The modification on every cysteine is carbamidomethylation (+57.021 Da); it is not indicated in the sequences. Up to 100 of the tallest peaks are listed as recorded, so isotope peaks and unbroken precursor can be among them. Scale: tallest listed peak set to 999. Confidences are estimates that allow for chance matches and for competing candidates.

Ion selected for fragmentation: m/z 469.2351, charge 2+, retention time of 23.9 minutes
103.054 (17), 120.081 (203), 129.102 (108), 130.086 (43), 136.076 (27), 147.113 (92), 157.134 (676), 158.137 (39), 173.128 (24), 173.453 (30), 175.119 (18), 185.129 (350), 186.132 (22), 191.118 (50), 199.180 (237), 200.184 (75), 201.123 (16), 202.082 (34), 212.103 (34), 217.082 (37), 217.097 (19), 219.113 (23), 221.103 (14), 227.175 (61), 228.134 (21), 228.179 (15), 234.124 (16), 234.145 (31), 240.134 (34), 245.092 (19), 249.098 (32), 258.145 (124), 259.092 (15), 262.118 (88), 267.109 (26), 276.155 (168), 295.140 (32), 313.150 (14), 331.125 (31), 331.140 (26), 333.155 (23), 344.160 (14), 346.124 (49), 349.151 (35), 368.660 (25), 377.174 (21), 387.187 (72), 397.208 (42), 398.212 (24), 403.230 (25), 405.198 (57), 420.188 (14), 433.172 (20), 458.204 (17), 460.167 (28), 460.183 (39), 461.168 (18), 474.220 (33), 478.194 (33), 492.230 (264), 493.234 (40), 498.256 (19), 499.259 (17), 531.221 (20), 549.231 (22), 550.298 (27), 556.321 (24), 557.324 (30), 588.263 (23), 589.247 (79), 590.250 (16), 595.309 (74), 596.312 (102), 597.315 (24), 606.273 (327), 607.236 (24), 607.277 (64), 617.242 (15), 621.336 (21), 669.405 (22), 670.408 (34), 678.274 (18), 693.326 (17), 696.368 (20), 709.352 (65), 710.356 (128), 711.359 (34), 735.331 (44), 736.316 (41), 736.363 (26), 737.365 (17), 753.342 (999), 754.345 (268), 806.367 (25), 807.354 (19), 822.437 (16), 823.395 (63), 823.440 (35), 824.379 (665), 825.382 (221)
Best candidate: LAFNSEEK (0.99)
Modified residues: none | Formula: C41H64N10O15 | Precursor error: +0.4 ppm | Matched intensity: 75% | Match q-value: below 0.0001 | Neutral mass: 936.456 Da | Residues whose order the peaks leave open: none
Identified fragments: y1 at 147.113 | y2 at 276.155 | y3 at 405.198 | y4 at 492.230 | y5 at 606.273 | y6 at 753.342 | y6^2 at 377.174 | y7 at 824.379 | b2 at 185.129 | y1-H2O at 129.102 | y1-NH3 at 130.086 | y2-H2O at 258.145 | y3-H2O at 387.187 | y4-H2O at 474.220 | y5-H2O at 588.263 | y5-NH3 at 589.247 | y6-H2O at 735.331 | y6-NH3 at 736.316 | y6-NH3^2 at 368.660 | y7-H2O at 806.367 | y7-NH3 at 807.354 | a2 at 157.134 | int(AF-CO) at 191.118 | int(NS) at 202.082 | int(SE) at 217.082 | int(AF) at 219.113 | int(FN-CO) at 234.124 | int(EE) at 259.092 | int(FN) at 262.118 | int(NSE) at 331.125 | int(FNS-H2O) at 331.140 | int(AFN) at 333.155 | int(SEE) at 346.124 | int(FNS) at 349.151 | int(AFNS) at 420.188 | int(NSEE) at 460.167 | int(FNSE) at 478.194 | imm. F at 120.081 | a2+i at 158.137 | b2+i at 186.132 | int(NSEE)+i at 461.168 | y4+i at 493.234 | y5-NH3+i at 590.250 | y5+i at 607.277 | y6+i at 754.345 | y7+i at 825.382
Probably mixed in: IINPTYSK/2 at m/z 468.26, with b2 at 227.175 | y2 at 234.145 | y3 at 397.208 | y4 at 498.256 | y5 at 595.309 | y6 at 709.352 | y7 at 822.437

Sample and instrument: The study covers Sulfurospirillum multivorans and Sulfurospirillum cavolei NBRC 109482. The sample: material: cells; extract: crude extract, short SDS gel cleanup. Peptides were produced with trypsin as the protease. MS instrument: Orbitrap Fusion | fragmentation: HCD.